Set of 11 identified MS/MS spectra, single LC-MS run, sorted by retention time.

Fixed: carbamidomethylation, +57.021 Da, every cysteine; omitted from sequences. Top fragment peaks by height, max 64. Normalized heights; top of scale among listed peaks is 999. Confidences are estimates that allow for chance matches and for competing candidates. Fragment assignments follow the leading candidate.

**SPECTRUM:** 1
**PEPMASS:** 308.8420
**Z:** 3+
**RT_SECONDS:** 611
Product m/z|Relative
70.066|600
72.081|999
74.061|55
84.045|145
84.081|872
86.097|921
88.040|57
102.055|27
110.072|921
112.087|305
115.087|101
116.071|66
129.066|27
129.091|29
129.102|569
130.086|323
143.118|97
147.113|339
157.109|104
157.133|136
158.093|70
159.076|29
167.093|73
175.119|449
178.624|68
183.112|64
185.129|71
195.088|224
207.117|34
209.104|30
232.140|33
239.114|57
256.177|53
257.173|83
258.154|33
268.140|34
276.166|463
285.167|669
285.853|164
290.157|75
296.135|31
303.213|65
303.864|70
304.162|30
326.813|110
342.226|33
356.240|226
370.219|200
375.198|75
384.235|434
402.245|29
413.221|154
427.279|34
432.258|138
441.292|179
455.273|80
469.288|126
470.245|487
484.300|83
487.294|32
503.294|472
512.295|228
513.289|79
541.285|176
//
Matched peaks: imm(V) at 72.081; imm(T) at 74.061; imm(Q-NH3) at 84.045; imm(H) at 110.072; imm(R-NH3) at 112.087; int(AG) at 129.066; y_1-H2O at 157.109; y_1-NH3 at 158.093; int(GH-CO) at 167.093; y_1 at 175.119; int(GH) at 195.088; y_3^2 at 207.117; int(HT) at 239.114; a_2 at 257.173; y_2-H2O at 258.154; b_2-NH3 at 268.140; y_2 at 276.166; b_2 at 285.167; int(GHT) at 296.135; a_3 at 356.240; b_3 at 384.235; y_3 at 413.221; a_4 at 427.279; b_4 at 455.273; y_4 at 470.245; a_5 at 484.300; b_5 at 512.295; y_5 at 541.285
Sequence: RQVAGHTR 99%
Modified residues: none
Mass error: -0.8 ppm
Source protein: Sphingomyelin phosphodiesterase 4 (SMPD4, Q9NXE4)
Precursor neutral mass: 923.504 Da

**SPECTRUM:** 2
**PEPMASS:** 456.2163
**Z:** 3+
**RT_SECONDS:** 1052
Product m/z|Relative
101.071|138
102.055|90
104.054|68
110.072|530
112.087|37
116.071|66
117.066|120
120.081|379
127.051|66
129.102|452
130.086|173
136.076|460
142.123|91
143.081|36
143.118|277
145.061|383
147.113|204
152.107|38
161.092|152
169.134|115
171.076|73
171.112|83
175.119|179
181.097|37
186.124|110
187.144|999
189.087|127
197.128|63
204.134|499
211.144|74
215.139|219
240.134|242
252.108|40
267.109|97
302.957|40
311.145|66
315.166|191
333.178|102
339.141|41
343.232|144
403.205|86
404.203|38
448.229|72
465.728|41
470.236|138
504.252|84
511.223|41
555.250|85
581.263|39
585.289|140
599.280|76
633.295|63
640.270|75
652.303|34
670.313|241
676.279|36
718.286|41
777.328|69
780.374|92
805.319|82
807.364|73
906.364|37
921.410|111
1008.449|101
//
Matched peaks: imm(E) at 102.055; imm(H) at 110.072; a_1 at 117.066; y_1-H2O at 129.102; y_1-NH3 at 130.086; b_1 at 145.061; y_1 at 147.113; y_2-H2O at 186.124; y_2 at 204.134; b_2-H2O at 240.134; int(GGH) at 252.108; y_3-H2O at 315.166; y_3 at 333.178; int(SGGH) at 339.141; y_4 at 470.236; y_11^2 at 555.250; y_5-H2O at 581.263; y_5 at 599.280; y_6-H2O at 652.303; y_6 at 670.313; y_7 at 807.364; y_9 at 921.410; y_10 at 1008.449
Sequence: (carb)-TLTSGGHAEHEGK 99%
Modified residues: carbamylation on the N-terminus
Mass error: -0.2 ppm
Source protein: Cysteine-rich protein 1 (CRIP1, P50238)
Precursor neutral mass: 1365.627 Da

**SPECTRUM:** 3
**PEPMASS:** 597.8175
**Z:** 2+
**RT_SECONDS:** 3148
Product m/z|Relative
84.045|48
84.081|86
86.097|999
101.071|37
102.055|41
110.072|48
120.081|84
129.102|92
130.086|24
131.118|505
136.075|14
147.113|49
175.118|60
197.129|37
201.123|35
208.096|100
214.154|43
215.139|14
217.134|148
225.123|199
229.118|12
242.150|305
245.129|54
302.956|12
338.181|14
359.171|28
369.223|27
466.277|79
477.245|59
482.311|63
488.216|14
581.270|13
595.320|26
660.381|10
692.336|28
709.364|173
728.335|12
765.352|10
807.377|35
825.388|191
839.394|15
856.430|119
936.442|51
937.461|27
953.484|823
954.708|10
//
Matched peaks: imm(E-H2O) at 84.045; imm(K-NH3) at 84.081; imm(L/I) at 86.097; imm(Q) at 101.071; imm(E) at 102.055; imm(F) at 120.081; y_1-H2O at 129.102; y_1-NH3 at 130.086; imm(Y) at 136.075; y_1 at 147.113; a_2 at 214.154; int(PF-CO) at 217.134; b_2-NH3 at 225.123; b_2 at 242.150; int(PF) at 245.129; int(PFN) at 359.171; y_3 at 466.277; y_7^2 at 477.245; int(PFNE) at 488.216; y_4 at 595.320; y_5-NH3 at 692.336; y_5 at 709.364; int(PFNEYR) at 807.377; y_6 at 856.430; y_7 at 953.484
Sequence: LQPFNEYRK 99%
Modified residues: none
Mass error: +1.0 ppm
Source protein: Prostaglandin G/H synthase 1 (PTGS1, P23219)
Precursor neutral mass: 1193.620 Da

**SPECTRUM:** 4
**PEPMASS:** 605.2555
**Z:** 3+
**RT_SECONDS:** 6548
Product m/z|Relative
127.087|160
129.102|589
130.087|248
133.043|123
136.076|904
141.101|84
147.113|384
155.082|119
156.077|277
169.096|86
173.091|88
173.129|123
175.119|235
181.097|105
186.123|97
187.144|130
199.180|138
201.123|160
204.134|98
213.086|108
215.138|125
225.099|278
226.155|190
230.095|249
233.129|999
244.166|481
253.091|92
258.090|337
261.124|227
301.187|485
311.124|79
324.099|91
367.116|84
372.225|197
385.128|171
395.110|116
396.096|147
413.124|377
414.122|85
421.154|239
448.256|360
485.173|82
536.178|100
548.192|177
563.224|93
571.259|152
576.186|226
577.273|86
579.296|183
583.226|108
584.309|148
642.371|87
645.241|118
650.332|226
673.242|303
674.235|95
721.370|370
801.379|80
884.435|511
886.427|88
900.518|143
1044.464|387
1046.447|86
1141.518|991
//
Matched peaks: int(GP-CO) at 127.087; y_1-H2O at 129.102; y_1-NH3 at 130.087; imm(C(cam)) at 133.043; imm(Y) at 136.076; y_1 at 147.113; int(GP) at 155.082; int(N(deam)H-CO) at 225.099; y_2-H2O at 226.155; int(PC-CO) at 230.095; a_2 at 233.129; y_2 at 244.166; int(N(deam)H) at 253.091; int(PC) at 258.090; b_2 at 261.124; y_3 at 301.187; int(YC) at 324.099; int(CN(deam)H) at 413.124; b_3 at 421.154; y_4 at 448.256; b_4 at 536.178; int(PCYAA) at 563.224; y_10^2 at 571.259; int(YCN(deam)H) at 576.186; y_5 at 579.296; a_5 at 645.241; y_6 at 650.332; b_5 at 673.242; y_7 at 721.370; y_8 at 884.435; y_9 at 1044.464; y_10 at 1141.518
Sequence: PYCN(deam)HPCYAAMFGPK 99%
Modified residues: deamidation on N4
Mass error: +1.4 ppm
Source protein: Cysteine-rich protein 1 (CRIP1, P50238)
Precursor neutral mass: 1812.745 Da

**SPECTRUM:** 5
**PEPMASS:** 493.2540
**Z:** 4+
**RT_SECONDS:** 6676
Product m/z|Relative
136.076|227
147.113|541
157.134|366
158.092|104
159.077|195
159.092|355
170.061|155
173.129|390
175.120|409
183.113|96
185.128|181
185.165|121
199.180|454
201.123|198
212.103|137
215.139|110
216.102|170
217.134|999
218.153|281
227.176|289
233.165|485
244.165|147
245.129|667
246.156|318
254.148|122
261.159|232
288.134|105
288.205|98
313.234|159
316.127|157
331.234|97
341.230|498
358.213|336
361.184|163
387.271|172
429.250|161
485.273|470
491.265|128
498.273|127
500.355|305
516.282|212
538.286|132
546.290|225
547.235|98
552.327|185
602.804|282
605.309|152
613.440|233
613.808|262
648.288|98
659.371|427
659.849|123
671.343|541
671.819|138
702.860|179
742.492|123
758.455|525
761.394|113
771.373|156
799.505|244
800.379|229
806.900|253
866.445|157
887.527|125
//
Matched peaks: y_1 at 147.113; y_2-NH3 at 201.123; a_2 at 217.134; y_2 at 218.153; b_2 at 245.129; y_3 at 331.234; b_3 at 358.213; b_4 at 429.250; y_4 at 491.265; b_5-H2O at 498.273; b_5 at 516.282; y_5 at 605.309; y_11^2 at 613.808; y_7 at 761.394; y_14^2 at 771.373; y_15^2 at 806.900
Sequence: PFLASLDGHRDGVNCLAK 99%
Modified residues: only the fixed ones
Mass error: +1.5 ppm
Source protein: DDB1- and CUL4-associated factor 13 (DCAF13, Q9NV06)
Precursor neutral mass: 1968.987 Da

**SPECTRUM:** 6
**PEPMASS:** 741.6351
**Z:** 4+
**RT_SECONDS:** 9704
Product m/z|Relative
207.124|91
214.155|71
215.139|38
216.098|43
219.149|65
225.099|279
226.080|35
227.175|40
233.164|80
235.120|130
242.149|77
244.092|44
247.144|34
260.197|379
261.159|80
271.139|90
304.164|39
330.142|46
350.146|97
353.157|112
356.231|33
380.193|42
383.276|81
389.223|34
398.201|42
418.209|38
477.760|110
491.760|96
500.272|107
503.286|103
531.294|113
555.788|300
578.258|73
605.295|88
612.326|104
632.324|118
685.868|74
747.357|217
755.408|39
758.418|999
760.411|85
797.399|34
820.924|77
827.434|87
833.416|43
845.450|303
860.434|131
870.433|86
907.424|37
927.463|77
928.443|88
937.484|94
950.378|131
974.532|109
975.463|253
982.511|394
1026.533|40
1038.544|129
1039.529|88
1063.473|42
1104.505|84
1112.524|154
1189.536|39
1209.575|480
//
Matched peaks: int(PH-CO) at 207.124; int(QL-CO) at 214.155; int(EN-CO) at 216.098; int(FV-CO) at 219.149; int(SH) at 225.099; int(EN-H2O) at 226.080; b_2 at 227.175; int(LF-CO) at 233.164; int(PH) at 235.120; int(QL) at 242.149; int(EN) at 244.092; int(FV) at 247.144; y_2 at 260.197; int(LF) at 261.159; int(VGN) at 271.139; int(FVG) at 304.164; int(PHD) at 350.146; int(SHQ) at 353.157; b_3 at 383.276; int(FVGN) at 418.209; b_8^2 at 491.760; y_4 at 503.286; b_9^2 at 555.788; int(PHDID) at 578.258; y_10^2 at 605.295; b_10^2 at 612.326; y_5 at 632.324; b_11^2 at 685.868; y_6 at 747.357; b_6 at 758.418; b_14^2 at 820.924; b_7-H2O at 827.434; b_7 at 845.450; y_7 at 860.434; y_15^2 at 870.433; y_8 at 975.463; b_8 at 982.511; y_9 at 1112.524; y_10 at 1209.575
Sequence: IIRYPDSHQLFVGNLPHDIDENELK with an M+1 precursor 90%
Modified residues: none
Source protein: Ras GTPase-activating protein-binding protein 2 (G3BP2, Q9UN86)
Precursor neutral mass: 2962.511 Da (M+1 peak)

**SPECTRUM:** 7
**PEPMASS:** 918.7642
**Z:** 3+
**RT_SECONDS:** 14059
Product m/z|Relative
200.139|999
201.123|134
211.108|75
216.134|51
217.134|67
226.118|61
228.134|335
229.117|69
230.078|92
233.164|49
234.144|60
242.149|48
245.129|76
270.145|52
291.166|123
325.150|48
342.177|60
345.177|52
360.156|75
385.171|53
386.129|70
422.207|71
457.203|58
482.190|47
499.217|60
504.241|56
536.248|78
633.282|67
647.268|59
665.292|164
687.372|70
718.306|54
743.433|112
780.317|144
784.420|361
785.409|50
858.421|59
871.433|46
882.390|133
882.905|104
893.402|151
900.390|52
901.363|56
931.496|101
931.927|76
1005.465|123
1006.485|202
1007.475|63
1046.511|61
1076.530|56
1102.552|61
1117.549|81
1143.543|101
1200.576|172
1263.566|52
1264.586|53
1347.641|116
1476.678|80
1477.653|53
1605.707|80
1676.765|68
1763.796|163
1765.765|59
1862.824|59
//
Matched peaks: a_2 at 200.139; int(SL) at 201.123; b_2-NH3 at 211.108; y_2-H2O at 216.134; b_2 at 228.134; int(LD) at 229.117; int(ND) at 230.078; y_2 at 234.144; y_3 at 291.166; b_3-NH3 at 325.150; b_3 at 342.177; y_4 at 422.207; b_4 at 457.203; y_5 at 536.248; y_6 at 665.292; y_7 at 780.317; y_16^2 at 882.390; y_8 at 893.402; y_17^2 at 931.927; y_18^2 at 1005.465; y_9 at 1006.485; y_10 at 1143.543; y_11 at 1200.576; y_23^2 at 1263.566; y_12 at 1347.641; y_13 at 1476.678; y_14 at 1605.707; y_15 at 1676.765; y_16 at 1763.796
Sequence: NLNDSSLFVSAEEFGHLLDENMGSK with an M+1 precursor 90%
Modified residues: none
Source protein: CCAAT/enhancer-binding protein zeta (CEBPZ, Q03701)
Precursor neutral mass: 2753.271 Da (M+1 peak)

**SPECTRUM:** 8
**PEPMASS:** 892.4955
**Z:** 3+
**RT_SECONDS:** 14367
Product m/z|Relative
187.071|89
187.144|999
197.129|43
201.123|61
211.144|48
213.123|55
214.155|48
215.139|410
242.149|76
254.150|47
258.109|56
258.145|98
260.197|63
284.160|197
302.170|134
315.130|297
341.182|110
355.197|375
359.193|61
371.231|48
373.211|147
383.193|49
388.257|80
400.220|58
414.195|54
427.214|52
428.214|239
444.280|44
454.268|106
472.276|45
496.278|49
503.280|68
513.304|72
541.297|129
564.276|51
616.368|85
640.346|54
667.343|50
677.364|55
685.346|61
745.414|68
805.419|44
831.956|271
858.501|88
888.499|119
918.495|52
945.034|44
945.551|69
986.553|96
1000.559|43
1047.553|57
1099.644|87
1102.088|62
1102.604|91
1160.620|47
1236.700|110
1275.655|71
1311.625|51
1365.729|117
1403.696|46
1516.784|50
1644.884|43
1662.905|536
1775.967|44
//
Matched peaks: int(GE) at 187.071; a_2 at 187.144; b_2-H2O at 197.129; int(IS) at 201.123; int(LP) at 211.144; int(QL-CO) at 214.155; b_2 at 215.139; int(QL) at 242.149; int(EQ) at 258.109; int(SAV) at 258.145; y_2 at 260.197; b_3-H2O at 284.160; b_3 at 302.170; int(GEQ) at 315.130; b_4-H2O at 355.197; y_3-NH3 at 371.231; b_4 at 373.211; y_3 at 388.257; int(GEQL) at 428.214; a_5 at 444.280; b_5-H2O at 454.268; b_5 at 472.276; y_4 at 503.280; int(PTVEH) at 564.276; y_5 at 616.368; int(PTVEHL) at 677.364; y_6 at 745.414; y_14^2 at 831.956; y_7 at 858.501; y_15^2 at 888.499; y_16^2 at 945.034; y_8 at 986.553; y_17-NH3^2 at 1000.559; y_9 at 1099.644; y_19^2 at 1102.088; y_10 at 1236.700; y_11 at 1365.729; y_14-H2O at 1644.884; y_14 at 1662.905; y_15 at 1775.967
Sequence: TISAVGEQLLPTVEHLQLELDQLK with an M+1 precursor 90%
Modified residues: none
Source protein: SUN domain-containing protein 1 (SUN1, O94901)
Precursor neutral mass: 2674.465 Da (M+1 peak)

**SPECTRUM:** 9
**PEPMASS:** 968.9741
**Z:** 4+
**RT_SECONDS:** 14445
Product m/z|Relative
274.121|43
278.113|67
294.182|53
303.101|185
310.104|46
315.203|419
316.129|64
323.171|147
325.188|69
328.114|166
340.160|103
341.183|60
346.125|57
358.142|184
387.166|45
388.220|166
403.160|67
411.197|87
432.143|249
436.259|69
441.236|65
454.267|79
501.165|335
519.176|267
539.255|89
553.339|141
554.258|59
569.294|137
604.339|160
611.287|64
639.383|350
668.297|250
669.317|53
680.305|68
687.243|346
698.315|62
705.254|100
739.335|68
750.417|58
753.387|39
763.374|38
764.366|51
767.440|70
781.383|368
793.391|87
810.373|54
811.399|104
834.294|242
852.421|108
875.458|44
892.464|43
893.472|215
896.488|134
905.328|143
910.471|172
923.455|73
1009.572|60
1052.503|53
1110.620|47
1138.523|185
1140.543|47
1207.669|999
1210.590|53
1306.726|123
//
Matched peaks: int(SW) at 274.121; b_2 at 303.101; y_3 at 315.203; int(WE) at 316.129; int(PQV) at 325.188; int(EES-H2O) at 328.114; int(PGGQ) at 340.160; int(PVGS) at 341.183; int(EES) at 346.125; int(PME) at 358.142; int(WEA) at 387.166; int(ESW) at 403.160; int(PGGQA) at 411.197; b_3 at 432.143; int(PTLE) at 441.236; int(PVGSL) at 454.267; b_4-H2O at 501.165; b_4 at 519.176; int(PVGSLV) at 553.339; int(PTLEQ) at 569.294; y_11^2 at 604.339; int(PMEPVG) at 611.287; y_6 at 639.383; b_5-H2O at 687.243; b_5 at 705.254; y_7-NH3 at 750.417; y_7 at 767.440; b_6 at 834.294; y_8 at 896.488; b_7 at 905.328; y_9 at 1009.572; y_10 at 1110.620; y_11 at 1207.669; y_12 at 1306.726
Sequence: (ac)-MEESWEAAPGGQAGAELPMEPVGSLVPTLEQPQVPAK 90%
Modified residues: acetylation on the N-terminus
Mass error: +0.6 ppm
Source protein: Killer cell lectin-like receptor subfamily G member 2 (KLRG2, A4D1S0)
Precursor neutral mass: 3871.867 Da

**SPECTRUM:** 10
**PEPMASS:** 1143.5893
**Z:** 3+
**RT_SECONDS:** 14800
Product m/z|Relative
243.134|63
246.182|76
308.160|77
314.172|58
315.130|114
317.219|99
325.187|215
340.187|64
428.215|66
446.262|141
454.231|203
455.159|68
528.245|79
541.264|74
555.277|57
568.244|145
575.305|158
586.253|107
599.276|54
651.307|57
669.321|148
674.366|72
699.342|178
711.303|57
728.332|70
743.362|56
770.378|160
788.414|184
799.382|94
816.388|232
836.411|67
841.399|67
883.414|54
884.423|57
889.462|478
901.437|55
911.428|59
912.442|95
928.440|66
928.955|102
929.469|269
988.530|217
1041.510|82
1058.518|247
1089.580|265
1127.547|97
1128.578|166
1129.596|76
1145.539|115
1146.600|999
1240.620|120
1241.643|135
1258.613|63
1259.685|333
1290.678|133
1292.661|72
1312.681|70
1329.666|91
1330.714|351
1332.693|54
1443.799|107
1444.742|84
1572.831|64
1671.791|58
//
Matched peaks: int(IE) at 243.134; y_2 at 246.182; b_3-NH3 at 308.160; int(AEI) at 314.172; int(NAE) at 315.130; y_3 at 317.219; b_3 at 325.187; int(PIE) at 340.187; int(LNAE) at 428.215; y_4 at 446.262; b_4 at 454.231; b_5 at 541.264; int(PIESQ) at 555.277; y_5 at 575.305; b_6-H2O at 651.307; b_6 at 669.321; y_6 at 674.366; y_7 at 788.414; b_7 at 816.388; y_8 at 889.462; b_8-NH3 at 912.442; b_8 at 929.469; y_9 at 988.530; b_9 at 1058.518; y_10 at 1089.580; b_10-H2O at 1127.547; y_11-H2O at 1128.578; b_10 at 1145.539; y_11 at 1146.600; b_11-H2O at 1240.620; y_24-H2O^2 at 1241.643; b_11 at 1258.613; y_12 at 1259.685; b_12 at 1329.666; y_13 at 1330.714; y_14 at 1443.799; y_27^2 at 1444.742; y_15 at 1572.831
Sequence: NPIESQFLESLADNLNAEIALGTVTNVEEAVK 99%
Modified residues: none
Mass error: +3.0 ppm
Source protein: Activating signal cointegrator 1 complex subunit 3 (ASCC3, Q8N3C0)
Precursor neutral mass: 3427.746 Da

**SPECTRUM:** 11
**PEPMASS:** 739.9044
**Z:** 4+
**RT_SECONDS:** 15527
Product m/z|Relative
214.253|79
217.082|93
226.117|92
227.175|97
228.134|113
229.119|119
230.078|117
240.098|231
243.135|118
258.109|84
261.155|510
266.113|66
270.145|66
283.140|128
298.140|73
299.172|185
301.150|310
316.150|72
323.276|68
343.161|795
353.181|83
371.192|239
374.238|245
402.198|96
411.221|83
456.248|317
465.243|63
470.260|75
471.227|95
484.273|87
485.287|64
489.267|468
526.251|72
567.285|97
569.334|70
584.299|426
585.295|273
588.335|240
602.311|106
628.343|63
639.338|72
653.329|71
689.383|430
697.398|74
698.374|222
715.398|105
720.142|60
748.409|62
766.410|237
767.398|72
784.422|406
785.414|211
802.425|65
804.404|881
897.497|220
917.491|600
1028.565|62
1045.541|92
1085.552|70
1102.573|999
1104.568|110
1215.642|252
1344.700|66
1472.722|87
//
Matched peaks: int(DT) at 217.082; int(LL) at 227.175; int(IN) at 228.134; int(DL) at 229.119; int(ND) at 230.078; int(EQ-H2O) at 240.098; int(LE) at 243.135; int(EQ) at 258.109; y_2 at 261.155; b_3-H2O at 283.140; int(DTV-H2O) at 298.140; int(QLG) at 299.172; b_3 at 301.150; int(DTV) at 316.150; int(IND) at 343.161; int(LEQ-H2O) at 353.181; int(LEQ) at 371.192; y_3 at 374.238; b_4 at 402.198; int(IIND) at 456.248; int(LLEQ) at 484.273; y_4 at 489.267; b_6-H2O at 584.299; y_5 at 588.335; b_6 at 602.311; y_6 at 689.383; b_7-NH3 at 698.374; b_7 at 715.398; b_8-H2O at 784.422; b_8 at 802.425; y_7 at 804.404; b_9-H2O at 897.497; y_8 at 917.491; y_9 at 1045.541; y_10-NH3 at 1085.552; y_10 at 1102.573; y_11 at 1215.642
Sequence: NSVTSLLSIINDLLEQLGQLDTVDLNK with an M+1 precursor 90%
Modified residues: none
Source protein: Laminin subunit gamma-1 (LAMC1, P11047)
Precursor neutral mass: 2955.588 Da (M+1 peak)

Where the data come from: organism=Homo sapiens. Proteins were proteolysed with trypsin. Precursors were fragmented using HCD.